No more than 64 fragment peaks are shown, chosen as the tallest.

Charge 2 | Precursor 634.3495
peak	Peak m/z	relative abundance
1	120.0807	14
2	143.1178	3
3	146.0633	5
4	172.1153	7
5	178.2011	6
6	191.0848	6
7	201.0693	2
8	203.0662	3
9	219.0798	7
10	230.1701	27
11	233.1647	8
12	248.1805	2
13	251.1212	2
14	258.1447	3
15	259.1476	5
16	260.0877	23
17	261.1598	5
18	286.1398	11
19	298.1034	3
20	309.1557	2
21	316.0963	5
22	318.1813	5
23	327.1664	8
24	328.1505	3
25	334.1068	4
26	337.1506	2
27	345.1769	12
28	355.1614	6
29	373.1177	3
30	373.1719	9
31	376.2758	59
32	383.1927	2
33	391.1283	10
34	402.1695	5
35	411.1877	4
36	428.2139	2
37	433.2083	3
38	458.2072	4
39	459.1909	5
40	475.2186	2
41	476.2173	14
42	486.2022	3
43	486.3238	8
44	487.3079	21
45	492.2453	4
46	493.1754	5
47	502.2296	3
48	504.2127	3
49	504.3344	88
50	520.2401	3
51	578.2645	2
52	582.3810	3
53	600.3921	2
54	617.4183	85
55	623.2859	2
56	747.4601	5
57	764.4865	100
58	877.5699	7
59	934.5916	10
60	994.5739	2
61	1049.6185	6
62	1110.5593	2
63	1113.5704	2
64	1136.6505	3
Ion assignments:
y1: 376.2758
y2: 504.3344
y3: 617.4183
y4: 764.4865
y5: 877.5699
y6: 934.5916
y7: 1049.6185
y8: 1136.6505
b2: 219.0798
b3: 334.1068
b4: 391.1283
b5: 504.2127
y2-H2O: 486.3238
y2-NH3: 487.3079
y3-NH3: 600.3921
y4-NH3: 747.4601
b2-H2O: 201.0693
b3-H2O: 316.0963
b4-H2O: 373.1177
b5-H2O: 486.2022
a2: 191.0848
a5: 476.2173
int SD: 203.0662
int LF-CO: 233.1647
int SDG: 260.0877
int LF: 261.1598
int DGL: 286.1398
int GLF: 318.1813
int SDGL: 373.1719
int DGLF: 433.2083
immonium F: 120.0807
intact tag: 230.1701
Peptide call: MSDGLFLQK(+229.16) (confidence 0.99)
PTMs: a TMT 6/10/11-plex tag on K9
Chemical formula: C54[13C]4H95N12[15N]O16S
Monoisotopic mass: 1266.6845 Da
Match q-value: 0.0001
From protein: Isocitrate dehydrogenase [NAD] subunit alpha, mitochondrial (Idh3a, Q9D6R2)
Residues: 206-214
Taxon: Mus musculus

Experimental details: Sample origin: Mus musculus. Sample details: run type: fraction series; material: liver; genotype: Hlcs floxed; time: 24 h fasted; tmt mix: eGFP-injected control and iCre-injected Hlcs liver knockout; fraction: 2. Enzyme used for proteolysis: trypsin. The fragmentation method was HCD, and the measurements were made on Orbitrap Fusion Lumos.